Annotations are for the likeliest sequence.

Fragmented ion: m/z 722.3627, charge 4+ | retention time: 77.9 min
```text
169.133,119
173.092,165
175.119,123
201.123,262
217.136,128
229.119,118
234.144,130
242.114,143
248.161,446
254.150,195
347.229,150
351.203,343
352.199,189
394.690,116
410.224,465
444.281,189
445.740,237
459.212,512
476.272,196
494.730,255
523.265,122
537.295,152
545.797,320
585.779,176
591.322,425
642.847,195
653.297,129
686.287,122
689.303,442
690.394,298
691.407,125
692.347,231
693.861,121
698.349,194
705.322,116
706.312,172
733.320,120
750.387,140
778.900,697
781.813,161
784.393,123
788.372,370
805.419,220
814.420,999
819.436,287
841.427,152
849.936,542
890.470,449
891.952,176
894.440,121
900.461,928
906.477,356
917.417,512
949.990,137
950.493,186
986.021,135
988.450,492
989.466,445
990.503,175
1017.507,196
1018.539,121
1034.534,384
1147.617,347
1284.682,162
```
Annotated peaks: y2 +TK 248.161, y3 +V 347.229, y4 +E 476.272, y6 +TD 692.347, y8 +TL 906.477, y9 +Q 1034.534, y10 +I 1147.617, y11 +H 1284.682, y11^2 642.847, y13^2 +SQ 750.387, y14^2 +G 778.900, y15^2 +A 814.420, y16^2 +A 849.936, y17^2 +T 900.461, y18^2 +V 949.990, b7 689.303, b8 +V 788.372, b8^2 394.690, b9 +E 917.417, b9^2 459.212, b10 +A 988.450, b10^2 494.730, y9-NH3 1017.507, y16-NH3^2 841.427, y17-NH3^2 891.952, b4-H3PO4 352.199, b7-H3PO4 591.322, b8-H3PO4 690.394, b9-H3PO4 819.436, b9-H3PO4^2 410.224, b10-H3PO4 890.470, b10-H3PO4^2 445.740, b12-H3PO4^2 545.797, b12-H2O^2 585.779, TA internal 173.092, VT internal 201.123, VE internal 229.119, y18^2 M+1 950.493
Suggested sequence: GS[+79.9663]PKPAAVEAVTAAGSQHIQTLTDEVTK
Confidence in the match: 99%
Modifications: phosphorylation on S2
Precursor mass error: +1.6 ppm
Protein's organism: Mus musculus
Measured neutral mass: 2885.422 Da

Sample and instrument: Sampled organism(s): Mus musculus. The protease used was trypsin. The peptide ions were fragmented by HCD; the mass spectrometer was Orbitrap Fusion Lumos.